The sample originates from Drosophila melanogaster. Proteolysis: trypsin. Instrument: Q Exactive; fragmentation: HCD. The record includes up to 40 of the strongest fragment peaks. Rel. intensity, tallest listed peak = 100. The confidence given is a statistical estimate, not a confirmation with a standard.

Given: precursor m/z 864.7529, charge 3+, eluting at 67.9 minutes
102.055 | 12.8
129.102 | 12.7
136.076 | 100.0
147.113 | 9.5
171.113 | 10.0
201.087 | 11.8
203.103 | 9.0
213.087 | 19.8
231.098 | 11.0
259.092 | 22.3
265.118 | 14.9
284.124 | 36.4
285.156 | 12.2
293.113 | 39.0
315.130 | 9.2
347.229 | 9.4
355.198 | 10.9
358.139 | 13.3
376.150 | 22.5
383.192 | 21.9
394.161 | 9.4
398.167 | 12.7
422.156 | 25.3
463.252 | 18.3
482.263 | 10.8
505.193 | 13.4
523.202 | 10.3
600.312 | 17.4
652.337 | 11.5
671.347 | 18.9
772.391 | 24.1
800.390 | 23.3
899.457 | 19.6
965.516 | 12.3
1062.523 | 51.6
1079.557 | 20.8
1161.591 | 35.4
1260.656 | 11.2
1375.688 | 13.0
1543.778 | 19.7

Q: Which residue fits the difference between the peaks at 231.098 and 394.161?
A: That is a gap of 163.063, so it matches tyrosine (Y) (residue mass 163.063).

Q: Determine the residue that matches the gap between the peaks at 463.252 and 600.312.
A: The two peaks differ by 137.060; this matches histidine (H), residue mass 137.059.

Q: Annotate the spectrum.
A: {"136.076": "imm. Y", "1062.523": "y10", "293.113": "int(YE)", "284.124": "int(PAD)", "1161.591": "y11", "422.156": "int(YEE)", "772.391": "y15²⁺", "800.390": "y8", "376.150": "b3-H2O", "259.092": "int(EE)", "383.192": "int(PADV)", "213.087": "b2-H2O", "1543.778": "y15", "899.457": "y9", "671.347": "y7", "463.252": "y5", "600.312": "y6", "265.118": "int(TY)", "505.193": "b4-H2O", "1375.688": "y13", "102.055": "a1", "129.102": "y1-H2O", "398.167": "int(NPAD)", "285.156": "int(GLN)", "201.087": "int(EA)", "1260.656": "y12", "231.098": "b2", "482.263": "int(PADVV)", "523.202": "b4", "171.113": "int(IG)", "147.113": "y1", "394.161": "b3", "203.103": "a2"}

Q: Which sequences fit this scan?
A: {"ETYEEIGLNPADVVYVEAHGTGTK": "99%"}